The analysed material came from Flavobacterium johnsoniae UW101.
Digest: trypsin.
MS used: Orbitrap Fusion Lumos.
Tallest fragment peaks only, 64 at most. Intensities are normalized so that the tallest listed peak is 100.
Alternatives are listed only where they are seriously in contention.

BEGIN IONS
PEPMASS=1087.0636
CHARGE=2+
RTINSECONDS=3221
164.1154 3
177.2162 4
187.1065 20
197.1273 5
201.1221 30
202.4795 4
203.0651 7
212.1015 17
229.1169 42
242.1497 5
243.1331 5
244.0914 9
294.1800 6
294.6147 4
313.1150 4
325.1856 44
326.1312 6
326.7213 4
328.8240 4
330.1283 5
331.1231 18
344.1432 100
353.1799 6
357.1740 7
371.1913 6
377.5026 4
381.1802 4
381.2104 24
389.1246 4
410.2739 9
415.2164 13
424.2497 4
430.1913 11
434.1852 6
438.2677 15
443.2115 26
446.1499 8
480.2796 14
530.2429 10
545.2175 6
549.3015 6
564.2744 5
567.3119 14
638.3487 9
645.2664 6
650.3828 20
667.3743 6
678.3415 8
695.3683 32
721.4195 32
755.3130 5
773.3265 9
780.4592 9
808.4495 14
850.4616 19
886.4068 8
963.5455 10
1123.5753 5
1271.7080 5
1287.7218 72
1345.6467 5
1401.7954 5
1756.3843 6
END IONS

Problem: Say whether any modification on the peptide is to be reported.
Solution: No, nothing to report.

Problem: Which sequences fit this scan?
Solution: DLDVSDQIPNLIEAGIVSFK [secure, 99%]

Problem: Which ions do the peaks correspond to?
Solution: [(294.1800, "y2"), (381.2104, "y3"), (480.2796, "y4"), (650.3828, "y6"), (721.4195, "y7"), (850.4616, "y8"), (963.5455, "y9"), (1287.7218, "y12"), (229.1169, "b2"), (344.1432, "b3"), (443.2115, "b4"), (530.2429, "b5"), (645.2664, "b6"), (773.3265, "b7"), (886.4068, "b8"), (326.1312, "b3-H2O"), (755.3130, "b7-H2O"), (201.1221, "a2"), (415.2164, "a4"), (187.1065, "int. VS"), (203.0651, "int. SD"), (212.1015, "int. PN"), (242.1497, "int. QI"), (243.1331, "int. IE"), (244.0914, "int. DQ"), (313.1150, "int. SDQ-H2O"), (325.1856, "int. IPN"), (331.1231, "int. SDQ"), (357.1740, "int. DQI"), (371.1913, "int. IEAG"), (430.1913, "int. VSDQ"), (438.2677, "int. IPNL"), (567.3119, "int. PNLIE"), (638.3487, "int. PNLIEA")]

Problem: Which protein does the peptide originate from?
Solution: Peptidase family U32 (Fjoh_1744, A5FJ37), residues 218 to 237.